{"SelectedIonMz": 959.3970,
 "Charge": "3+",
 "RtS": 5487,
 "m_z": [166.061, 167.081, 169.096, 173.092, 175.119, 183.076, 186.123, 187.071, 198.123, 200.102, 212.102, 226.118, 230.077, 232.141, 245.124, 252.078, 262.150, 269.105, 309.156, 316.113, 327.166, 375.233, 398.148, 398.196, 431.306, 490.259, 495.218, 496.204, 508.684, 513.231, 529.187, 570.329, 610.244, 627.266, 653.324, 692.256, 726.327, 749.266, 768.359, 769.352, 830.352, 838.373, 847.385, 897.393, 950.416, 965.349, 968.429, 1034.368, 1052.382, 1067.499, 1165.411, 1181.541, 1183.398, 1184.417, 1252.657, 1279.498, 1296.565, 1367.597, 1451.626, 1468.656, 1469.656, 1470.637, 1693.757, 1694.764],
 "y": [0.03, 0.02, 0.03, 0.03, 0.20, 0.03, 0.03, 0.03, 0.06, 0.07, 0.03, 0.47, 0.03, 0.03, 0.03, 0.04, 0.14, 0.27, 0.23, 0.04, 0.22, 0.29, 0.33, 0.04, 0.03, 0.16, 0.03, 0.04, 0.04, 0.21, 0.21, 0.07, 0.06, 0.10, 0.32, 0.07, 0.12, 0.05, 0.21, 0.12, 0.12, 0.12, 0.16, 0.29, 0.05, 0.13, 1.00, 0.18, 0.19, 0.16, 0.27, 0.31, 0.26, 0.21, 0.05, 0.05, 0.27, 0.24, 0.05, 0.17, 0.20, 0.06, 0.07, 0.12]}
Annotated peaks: 968.43 y8 | 226.12 PQ internal | 398.15 b3 | 653.32 y5 | 1181.54 y10 | 375.23 y3 | 897.39 y7 | 1165.41 b10-18 | 1296.57 y11 | 269.11 b2 | 1367.60 y12 | 327.17 y5^2+ | 529.19 b4 | 768.36 y6 | 513.23 PQTAD internal | 175.12 y1 | 1469.66 y13 iso1 | 1052.38 b9 | 1034.37 b9-18 | 1468.66 y13 | 847.39 y15^2+ | 490.26 y4 | 1067.50 y9 | 262.15 y2 | 965.35 b8 | 726.33 y13-17^2+ | 838.37 y15-18^2+ | 1694.76 y15 iso1 | 1693.76 y15 | 692.26 b5 | 198.12 PQ-28 internal | 749.27 b6 | 1451.63 y13-17 | 950.42 y8-18 | 316.11 AED internal | 187.07 AD internal | 230.08 DN internal | 173.09 TA internal | 245.12 y2-17
Peptide call: MHEMYGTDSMPQTADNVAEDYDISR
Assignment confidence: 0.99
Lower-ranked matches: n/a
Modifications: none
Formula: C118H178N32O46S3
Calculated monoisotopic mass: 2875.1735 Da
Mass error: -1.5 ppm
Matched intensity: 80%
Bond coverage: 21 of 24
Taxon: Ruegeria pomeroyi
Observed mass: 2875.169 Da
Order taken from the database: M1-H2, T7-D8, P11-Q12

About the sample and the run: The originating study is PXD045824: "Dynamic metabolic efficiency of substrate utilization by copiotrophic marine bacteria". Species listed for the study: Alteromonas macleodii and Ruegeria pomeroyi DSS-3. Recorded for this sample: strain: DSS-3; material: cells; medium: acetate. Protease: trypsin. Mass spectrometer: Orbitrap Fusion.